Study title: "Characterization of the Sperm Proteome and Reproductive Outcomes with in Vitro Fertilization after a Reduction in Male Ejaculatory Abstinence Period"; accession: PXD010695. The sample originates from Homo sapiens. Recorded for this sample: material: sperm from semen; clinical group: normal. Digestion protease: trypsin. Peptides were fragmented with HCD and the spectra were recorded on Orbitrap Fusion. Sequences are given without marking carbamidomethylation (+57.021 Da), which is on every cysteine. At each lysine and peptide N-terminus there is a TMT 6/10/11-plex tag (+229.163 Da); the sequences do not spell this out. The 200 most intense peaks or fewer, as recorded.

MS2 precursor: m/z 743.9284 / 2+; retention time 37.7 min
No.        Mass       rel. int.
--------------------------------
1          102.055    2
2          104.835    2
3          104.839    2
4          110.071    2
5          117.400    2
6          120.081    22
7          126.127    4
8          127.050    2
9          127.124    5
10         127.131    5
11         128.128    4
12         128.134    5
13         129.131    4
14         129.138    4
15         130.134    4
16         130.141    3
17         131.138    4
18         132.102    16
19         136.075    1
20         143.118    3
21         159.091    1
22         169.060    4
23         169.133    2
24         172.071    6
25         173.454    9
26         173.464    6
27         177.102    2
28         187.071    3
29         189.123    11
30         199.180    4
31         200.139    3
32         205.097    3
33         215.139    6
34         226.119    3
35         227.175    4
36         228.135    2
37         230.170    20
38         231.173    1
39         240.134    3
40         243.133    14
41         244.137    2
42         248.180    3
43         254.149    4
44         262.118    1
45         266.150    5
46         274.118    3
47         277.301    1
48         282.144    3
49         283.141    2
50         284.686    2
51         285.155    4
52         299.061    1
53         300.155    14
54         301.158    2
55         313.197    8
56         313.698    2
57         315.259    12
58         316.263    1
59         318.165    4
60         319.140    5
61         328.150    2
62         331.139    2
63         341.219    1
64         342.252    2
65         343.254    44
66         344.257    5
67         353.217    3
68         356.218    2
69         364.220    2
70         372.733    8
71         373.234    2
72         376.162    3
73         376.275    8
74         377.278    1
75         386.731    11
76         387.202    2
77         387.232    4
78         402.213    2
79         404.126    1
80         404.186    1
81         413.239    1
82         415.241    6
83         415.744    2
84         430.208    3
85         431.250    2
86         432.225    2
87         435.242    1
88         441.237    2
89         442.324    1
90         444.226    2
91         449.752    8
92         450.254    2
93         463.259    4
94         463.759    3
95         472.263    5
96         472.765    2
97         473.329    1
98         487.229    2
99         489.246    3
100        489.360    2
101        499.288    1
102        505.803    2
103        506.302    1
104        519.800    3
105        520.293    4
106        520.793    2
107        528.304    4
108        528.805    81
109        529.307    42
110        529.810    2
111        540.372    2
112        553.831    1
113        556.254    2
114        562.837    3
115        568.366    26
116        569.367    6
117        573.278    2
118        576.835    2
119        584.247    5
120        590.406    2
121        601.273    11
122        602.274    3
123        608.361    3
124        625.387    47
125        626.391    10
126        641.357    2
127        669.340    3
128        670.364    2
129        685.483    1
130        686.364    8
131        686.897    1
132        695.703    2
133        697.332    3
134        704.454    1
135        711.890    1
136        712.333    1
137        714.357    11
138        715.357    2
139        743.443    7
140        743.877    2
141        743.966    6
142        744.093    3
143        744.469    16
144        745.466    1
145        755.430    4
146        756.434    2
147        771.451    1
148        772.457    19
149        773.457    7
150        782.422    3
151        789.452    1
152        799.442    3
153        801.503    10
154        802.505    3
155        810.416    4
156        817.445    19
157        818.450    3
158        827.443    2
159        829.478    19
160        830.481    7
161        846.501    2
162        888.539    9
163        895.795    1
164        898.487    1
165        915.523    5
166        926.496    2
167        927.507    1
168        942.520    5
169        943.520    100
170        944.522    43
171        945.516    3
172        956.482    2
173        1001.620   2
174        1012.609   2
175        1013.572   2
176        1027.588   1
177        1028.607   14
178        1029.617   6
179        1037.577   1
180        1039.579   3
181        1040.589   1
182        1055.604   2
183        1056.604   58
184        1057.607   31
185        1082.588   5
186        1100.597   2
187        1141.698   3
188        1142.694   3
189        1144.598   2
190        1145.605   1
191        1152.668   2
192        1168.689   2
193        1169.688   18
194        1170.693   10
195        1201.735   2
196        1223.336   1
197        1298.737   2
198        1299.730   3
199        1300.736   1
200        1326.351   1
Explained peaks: immonium E 102.055 | immonium F 120.081 | tag reporter 126.127 | tag reporter 127.124 | tag reporter 127.131 | tag reporter 128.128 | tag reporter 128.134 | tag reporter 129.131 | tag reporter 129.138 | tag reporter 130.134 | tag reporter 130.141 | tag reporter 131.138 | y1 132.102 | int. EG-H2O 169.060 | int. GN 172.071 | int. GF-CO 177.102 | int. EG 187.071 | y2 189.123 | int. LL-CO 199.180 | int. NL-CO 200.139 | int. GF 205.097 | int. LE-CO 215.139 | int. PQ 226.119 | int. LL 227.175 | int. NL 228.135 | cleaved tag 230.170 | cleaved tag iso1 231.173 | int. LE 243.133 | int. LE iso1 244.137 | int. GFG 262.118 | int. PQG 283.141 | int. GNL 285.155 | y3-H2O 300.155 | y3-H2O iso1 301.158 | a1 315.259 | a1 iso1 316.263 | y3 318.165 | int. FGN 319.140 | int. NLL 341.219 | b1 343.254 | b1 iso1 344.257 | int. LLE 356.218 | int. GFGN 376.162 | y4-H2O 413.239 | int. PQGF 430.208 | y4 431.250 | int. FGNL 432.225 | int. PQGFG 487.229 | a3 540.372 | b3 568.366 | b3 iso1 569.367 | int. PQGFGN 601.273 | int. PQGFGN iso1 602.274 | b4-NH3 608.361 | b4 625.387 | b4 iso1 626.391 | b5-NH3 755.430 | b5-NH3 iso1 756.434 | b5 772.457 | b5 iso1 773.457 | b6 829.478 | b6 iso1 830.481 | a7 915.523 | b7-NH3 926.496 | b7-NH3 iso1 927.507 | b7 943.520 | b7 iso1 944.522 | a8 1028.607 | a8 iso1 1029.617 | b8-NH3 1039.579 | b8-NH3 iso1 1040.589 | b8 1056.604 | b8 iso1 1057.607 | a9 1141.698 | a9 iso1 1142.694 | y11 1144.598 | y11 iso1 1145.605 | b9-NH3 1152.668 | b9 1169.688 | b9 iso1 1170.693 | b10 1298.737
Proposed peptides:
1. IPQGFGNLLEGL (99%)
Formula: C66[13C]4H112N15[15N]O19; Calculated mass: 1485.8394 Da; Precursor mass error: +1.9 ppm; Backbone bonds with an ion: 10 of 11; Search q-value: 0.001; Protein: Sperm surface protein Sp17 (SPA17, Q15506); Position in protein: 12-23; Protein's organism: Homo sapiens; Order not fixed by the main ion series: P2-Q3